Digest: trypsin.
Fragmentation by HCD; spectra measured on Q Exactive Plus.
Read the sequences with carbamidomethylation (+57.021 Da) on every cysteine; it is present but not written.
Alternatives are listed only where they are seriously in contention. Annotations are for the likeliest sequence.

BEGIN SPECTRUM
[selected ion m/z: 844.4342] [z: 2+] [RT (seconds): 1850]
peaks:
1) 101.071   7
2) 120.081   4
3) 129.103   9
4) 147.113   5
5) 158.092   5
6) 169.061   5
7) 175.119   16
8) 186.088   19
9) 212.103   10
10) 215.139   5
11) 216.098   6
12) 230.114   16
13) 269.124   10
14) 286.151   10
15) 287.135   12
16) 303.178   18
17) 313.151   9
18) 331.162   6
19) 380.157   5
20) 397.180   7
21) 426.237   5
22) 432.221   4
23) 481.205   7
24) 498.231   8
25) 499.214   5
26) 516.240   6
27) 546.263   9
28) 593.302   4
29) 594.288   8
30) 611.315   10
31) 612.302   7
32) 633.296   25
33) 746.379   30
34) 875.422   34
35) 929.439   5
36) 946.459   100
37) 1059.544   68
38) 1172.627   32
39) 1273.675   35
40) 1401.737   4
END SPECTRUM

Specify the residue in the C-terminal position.
Arginine (R).

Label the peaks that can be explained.
175.119 [y1 +R], 303.178 [y2 +Q], 432.221 [y3 +E], 546.263 [y4 +N], 633.296 [y5 +S], 746.379 [y6 +L], 875.422 [y7 +E], 946.459 [y8 +A], 1059.544 [y9 +I], 1172.627 [y10 +L], 1273.675 [y11 +T], 1401.737 [y12 +Q], 186.088 [b2 +AN], 287.135 [b3 +T], 516.240 [b5 +QT], 286.151 [y2-NH3], 929.439 [y8-NH3], 169.061 [b2-NH3], 269.124 [b3-H2O], 397.180 [b4-H2O], 498.231 [b5-H2O], 499.214 [b5-NH3], 611.315 [b6-H2O], 612.302 [b6-NH3], 158.092 [a2], 212.103 [internal TQ-H2O], 215.139 [internal TL], 216.098 [internal NT], 230.114 [internal TQ], 313.151 [internal TQT-H2O], 331.162 [internal TQT], 101.071 [Imm-Q]

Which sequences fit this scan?
ANTQTLIAELSNEQR
Est. probability: 0.99
Other possibilities: n/a

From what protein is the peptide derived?
Carrier domain-containing protein (A1507_01680, A0A177N2Z8, Methylomonas koyamae), residues 2 to 16 (other genes whose proteins hold it: 1).